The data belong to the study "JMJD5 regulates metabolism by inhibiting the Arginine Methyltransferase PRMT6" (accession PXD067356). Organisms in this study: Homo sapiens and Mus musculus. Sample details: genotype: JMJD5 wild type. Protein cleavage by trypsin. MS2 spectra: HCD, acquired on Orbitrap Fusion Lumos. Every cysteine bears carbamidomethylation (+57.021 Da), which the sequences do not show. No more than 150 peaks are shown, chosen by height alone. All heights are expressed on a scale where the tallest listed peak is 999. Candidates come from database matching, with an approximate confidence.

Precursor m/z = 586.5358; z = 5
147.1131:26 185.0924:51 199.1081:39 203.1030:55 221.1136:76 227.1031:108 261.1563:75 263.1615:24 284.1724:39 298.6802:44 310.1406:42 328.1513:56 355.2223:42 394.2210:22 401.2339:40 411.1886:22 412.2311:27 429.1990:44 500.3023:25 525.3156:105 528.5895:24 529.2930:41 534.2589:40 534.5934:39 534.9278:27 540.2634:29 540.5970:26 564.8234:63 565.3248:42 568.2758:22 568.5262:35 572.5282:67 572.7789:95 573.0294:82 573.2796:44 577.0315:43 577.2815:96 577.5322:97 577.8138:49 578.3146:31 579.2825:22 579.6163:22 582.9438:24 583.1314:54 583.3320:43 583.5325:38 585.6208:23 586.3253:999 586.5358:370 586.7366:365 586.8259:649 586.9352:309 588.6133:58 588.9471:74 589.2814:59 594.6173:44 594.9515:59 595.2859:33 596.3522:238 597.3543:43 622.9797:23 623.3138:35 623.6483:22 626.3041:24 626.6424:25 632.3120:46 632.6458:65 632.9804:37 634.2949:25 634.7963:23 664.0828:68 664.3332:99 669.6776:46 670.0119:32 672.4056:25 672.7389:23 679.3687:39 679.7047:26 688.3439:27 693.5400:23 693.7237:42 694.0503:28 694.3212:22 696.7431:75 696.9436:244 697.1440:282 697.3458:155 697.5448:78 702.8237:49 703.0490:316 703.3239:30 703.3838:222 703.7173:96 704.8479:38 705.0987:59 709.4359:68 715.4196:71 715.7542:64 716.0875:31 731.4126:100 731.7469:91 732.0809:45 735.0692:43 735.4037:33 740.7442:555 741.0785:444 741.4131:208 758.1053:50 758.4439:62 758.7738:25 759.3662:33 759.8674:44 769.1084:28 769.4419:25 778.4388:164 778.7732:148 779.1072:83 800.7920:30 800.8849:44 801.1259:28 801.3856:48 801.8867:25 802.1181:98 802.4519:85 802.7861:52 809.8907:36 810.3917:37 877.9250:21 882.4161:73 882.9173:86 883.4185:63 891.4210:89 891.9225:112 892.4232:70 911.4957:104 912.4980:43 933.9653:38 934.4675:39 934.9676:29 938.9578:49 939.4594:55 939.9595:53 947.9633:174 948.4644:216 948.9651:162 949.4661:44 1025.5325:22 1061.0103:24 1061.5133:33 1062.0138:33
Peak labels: {"147.1131": "y1", "263.1615": "y4++", "284.1724": "y2", "298.6802": "y5++", "355.2223": "y6++", "394.2210": "y3-H2O", "401.2339": "b3", "412.2311": "y3", "525.3156": "y4", "529.2930": "b4", "583.1314": "parent-NH3^5", "583.3320": "parent-NH3^5 M+1", "583.5325": "parent-NH3^5 M+2", "586.5358": "parent^5", "586.7366": "parent^5 M+1", "586.9352": "parent^5 M+2", "596.3522": "y5", "597.3543": "y5 M+1", "672.4056": "y18+++", "672.7389": "y18+++ M+1", "679.3687": "b17+++", "679.7047": "b17+++ M+1", "703.0490": "b18+++", "703.3838": "b18+++ M+1", "703.7173": "b18+++ M+2", "709.4359": "y6", "715.4196": "y19+++", "715.7542": "y19+++ M+1", "716.0875": "y19+++ M+2", "740.7442": "b19+++", "741.0785": "b19+++ M+1", "741.4131": "b19+++ M+2", "758.1053": "y20+++", "758.4439": "y20+++ M+1", "758.7738": "y20+++ M+2", "778.4388": "b20+++", "778.7732": "b20+++ M+1", "779.1072": "b20+++ M+2", "800.7920": "y21+++", "801.1259": "y21+++ M+1", "802.1181": "b21+++", "802.4519": "b21+++ M+1", "802.7861": "b21+++ M+2"}
Peptide candidates:
1. RMLQQQEQLRALQGRQAALLALQHK | 99%
Modified residues: none
Elemental formula: C125H218N44O35S
Explained intensity: 39%
Backbone bonds with an ion: 13 of 24
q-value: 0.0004
Stretches of unproven order: R1-L3, Q8-A17